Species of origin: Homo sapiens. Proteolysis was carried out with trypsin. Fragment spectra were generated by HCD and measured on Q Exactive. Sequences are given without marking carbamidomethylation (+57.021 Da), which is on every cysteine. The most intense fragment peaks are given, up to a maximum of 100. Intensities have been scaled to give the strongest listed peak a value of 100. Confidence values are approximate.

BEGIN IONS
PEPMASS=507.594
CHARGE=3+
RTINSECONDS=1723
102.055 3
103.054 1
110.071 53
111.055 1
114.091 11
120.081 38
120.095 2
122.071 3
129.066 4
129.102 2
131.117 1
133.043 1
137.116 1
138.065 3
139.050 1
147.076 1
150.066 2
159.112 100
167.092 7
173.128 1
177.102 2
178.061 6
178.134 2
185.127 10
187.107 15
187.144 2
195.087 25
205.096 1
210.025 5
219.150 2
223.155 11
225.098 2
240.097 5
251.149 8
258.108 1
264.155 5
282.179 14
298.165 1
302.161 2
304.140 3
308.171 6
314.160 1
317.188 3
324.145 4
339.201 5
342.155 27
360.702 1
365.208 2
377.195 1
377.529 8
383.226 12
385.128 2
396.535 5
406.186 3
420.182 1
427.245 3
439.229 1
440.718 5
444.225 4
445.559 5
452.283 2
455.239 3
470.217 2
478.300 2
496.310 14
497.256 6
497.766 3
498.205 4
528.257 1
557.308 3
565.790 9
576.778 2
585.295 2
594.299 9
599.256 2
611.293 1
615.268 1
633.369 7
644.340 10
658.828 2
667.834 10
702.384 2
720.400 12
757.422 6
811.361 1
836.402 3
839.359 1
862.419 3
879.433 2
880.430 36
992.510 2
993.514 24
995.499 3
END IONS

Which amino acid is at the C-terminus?
It is arginine (R).

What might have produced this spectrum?
SVFGHICSHLTPR[Label:13C(6)15N(4)], 0.99

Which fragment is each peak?
imm H 110.071, imm F 120.081, imm C(cam) 133.043, a2 159.112, GH-CO internal 167.092, FG-CO internal 177.102, y1 185.127, b2 187.107, GH internal 195.087, FG internal 205.096, HI-CO internal 223.155, SH internal 225.098, HI internal 251.149, y2 282.179, GHI internal 308.171, y5²⁺ 317.188, FGH internal 342.155, y6²⁺ 360.702, y3 383.226, CSH internal 385.128, y10³⁺ 396.535, SHLT internal 439.229, y7²⁺ 440.718, y11³⁺ 445.559, FGHI internal 455.239, y4-H2O 478.300, y4 496.310, y8²⁺ 497.256, b5 528.257, y9²⁺ 565.790, y10-H2O²⁺ 585.295, y10²⁺ 594.299, b11-H2O²⁺ 611.293, y5 633.369, y11-H2O²⁺ 658.828, y11²⁺ 667.834, y6-H2O 702.384, y6 720.400, y7-H2O 862.419, y7 880.430, y8 993.514